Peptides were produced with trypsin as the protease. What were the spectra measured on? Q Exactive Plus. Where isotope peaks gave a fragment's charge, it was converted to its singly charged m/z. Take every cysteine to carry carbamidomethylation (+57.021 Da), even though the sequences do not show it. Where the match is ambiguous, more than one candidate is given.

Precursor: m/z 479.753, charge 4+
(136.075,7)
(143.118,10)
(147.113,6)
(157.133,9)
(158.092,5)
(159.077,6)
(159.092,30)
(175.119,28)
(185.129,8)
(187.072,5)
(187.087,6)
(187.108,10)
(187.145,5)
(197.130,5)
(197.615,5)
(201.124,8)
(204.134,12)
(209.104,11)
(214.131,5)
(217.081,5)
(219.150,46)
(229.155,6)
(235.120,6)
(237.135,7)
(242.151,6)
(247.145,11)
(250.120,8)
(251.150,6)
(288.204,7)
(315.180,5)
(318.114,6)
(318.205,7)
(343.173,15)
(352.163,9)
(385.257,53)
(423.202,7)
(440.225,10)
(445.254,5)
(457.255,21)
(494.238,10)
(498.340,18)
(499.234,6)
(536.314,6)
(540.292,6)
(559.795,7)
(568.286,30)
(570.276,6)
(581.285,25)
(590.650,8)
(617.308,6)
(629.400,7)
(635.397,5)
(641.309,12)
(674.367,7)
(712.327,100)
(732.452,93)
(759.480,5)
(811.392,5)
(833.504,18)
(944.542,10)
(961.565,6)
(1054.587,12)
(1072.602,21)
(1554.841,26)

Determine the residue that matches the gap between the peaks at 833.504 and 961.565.
The gap is 128.061, which matches glutamine (Q), residue mass 128.059.

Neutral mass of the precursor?
The value is 1914.983 Da, the product of (m/z − 1.00728) and 4.

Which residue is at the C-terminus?
R, that is, arginine.

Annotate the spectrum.
732.452 is y6; 385.257 is y3; 159.092 is imm W; 175.119 is y1; 1554.841 is y13; 1072.602 is y9-NH3; 833.504 is y7; 498.340 is y4; 641.309 is b6; 209.104 is int HA; 944.542 is y8-NH3; 352.163 is int DVH; 250.120 is b4^2; 318.205 is y5^2; 237.135 is int VH; 423.202 is int DVHA; 288.204 is y2; 961.565 is y8; 499.234 is b4; 251.150 is int HL; 235.120 is int PH; 536.314 is y9-H2O^2; 570.276 is b5; 635.397 is y5; 445.254 is int PHLP; 158.092 is y1-NH3

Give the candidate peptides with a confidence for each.
FDVHAAWQQTPHLPLR [confident]